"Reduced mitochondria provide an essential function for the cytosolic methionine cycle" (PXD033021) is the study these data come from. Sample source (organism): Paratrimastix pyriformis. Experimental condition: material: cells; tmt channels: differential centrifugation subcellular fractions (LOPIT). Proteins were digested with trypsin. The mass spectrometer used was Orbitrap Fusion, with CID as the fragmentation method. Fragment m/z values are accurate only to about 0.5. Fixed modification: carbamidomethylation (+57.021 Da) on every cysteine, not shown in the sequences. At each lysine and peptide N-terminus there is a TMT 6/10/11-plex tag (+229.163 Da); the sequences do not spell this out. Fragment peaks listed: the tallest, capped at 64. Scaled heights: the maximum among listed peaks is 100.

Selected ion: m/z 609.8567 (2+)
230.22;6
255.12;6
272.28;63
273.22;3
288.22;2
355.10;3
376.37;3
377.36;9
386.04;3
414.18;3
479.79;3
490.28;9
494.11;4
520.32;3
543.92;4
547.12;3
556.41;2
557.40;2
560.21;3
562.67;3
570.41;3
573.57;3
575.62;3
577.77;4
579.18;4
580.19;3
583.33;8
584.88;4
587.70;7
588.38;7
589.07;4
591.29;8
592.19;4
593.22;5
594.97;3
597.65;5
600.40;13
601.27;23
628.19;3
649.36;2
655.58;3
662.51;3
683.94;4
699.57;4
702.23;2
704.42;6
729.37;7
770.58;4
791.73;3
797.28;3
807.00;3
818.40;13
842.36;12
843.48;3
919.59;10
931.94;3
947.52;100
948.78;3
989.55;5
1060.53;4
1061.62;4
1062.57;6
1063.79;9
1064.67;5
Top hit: FLTLNEPR
How sure: 99%
Modifications: only the fixed ones; Elemental formula: C53[13C]4H92N13[15N]O15; Monoisotopic mass: 1217.6971 Da; Mass error: +1.4 ppm; Explained intensity: 53%; Bond coverage: 6 of 7; Precursor neutral mass: 1217.699 Da
Fragment annotation: 947.52 b6; 272.28 y2; 818.40 b5; 842.36 y7; 919.59 a6; 490.28 b2; 377.36 b1; 591.29 b3; 729.37 y6; 255.12 y2-17; 704.42 b4; 592.19 b3 13C; 843.48 y7 13C